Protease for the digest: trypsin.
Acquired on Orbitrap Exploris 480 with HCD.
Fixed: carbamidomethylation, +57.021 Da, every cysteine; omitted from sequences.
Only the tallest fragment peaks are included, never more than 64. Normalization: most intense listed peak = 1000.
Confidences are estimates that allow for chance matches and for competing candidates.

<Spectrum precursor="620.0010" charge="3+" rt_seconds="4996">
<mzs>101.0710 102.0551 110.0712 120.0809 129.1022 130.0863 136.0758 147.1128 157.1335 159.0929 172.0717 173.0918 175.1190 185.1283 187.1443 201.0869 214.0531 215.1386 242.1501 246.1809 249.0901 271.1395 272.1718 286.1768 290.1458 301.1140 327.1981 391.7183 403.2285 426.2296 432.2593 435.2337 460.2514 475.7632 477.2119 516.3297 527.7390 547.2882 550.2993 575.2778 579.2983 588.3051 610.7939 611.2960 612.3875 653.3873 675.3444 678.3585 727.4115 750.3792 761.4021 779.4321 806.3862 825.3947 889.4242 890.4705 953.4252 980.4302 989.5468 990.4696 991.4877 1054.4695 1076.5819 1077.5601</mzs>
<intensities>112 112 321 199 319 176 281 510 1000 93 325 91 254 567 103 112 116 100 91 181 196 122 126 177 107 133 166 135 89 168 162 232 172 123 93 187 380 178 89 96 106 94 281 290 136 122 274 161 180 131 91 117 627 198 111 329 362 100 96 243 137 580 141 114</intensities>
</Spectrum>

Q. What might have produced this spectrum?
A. {"RLFVHESVYDQLVPR": 0.99}

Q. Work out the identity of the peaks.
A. y1 +R 175.1190, y2 +P 272.1718, y5 +QLV 612.3875, y6 +D 727.4115, y7 +Y 890.4705, y8 +V 989.5468, y9 +S 1076.5819, b4 516.3297, b5 +H 653.3873, b5++ 327.1981, b6++ +E 391.7183, b7++ +S 435.2337, b7-H2O++ 426.2296, b8-H2O++ 475.7632, Imm-Q 101.0710, Imm-E 102.0551, Imm-H 110.0712, Imm-F 120.0809, Imm-Y 136.0758
Likely interfering peptide: ALTM(ox)MQDWVK, 2+, precursor 619.80. Ions: y1 147.1128, b2 185.1283, y2 246.1809, b3 286.1768, y3 432.2593, y4 547.2882, y5 675.3444, y6 806.3862, y7 953.4252, y8 1054.4695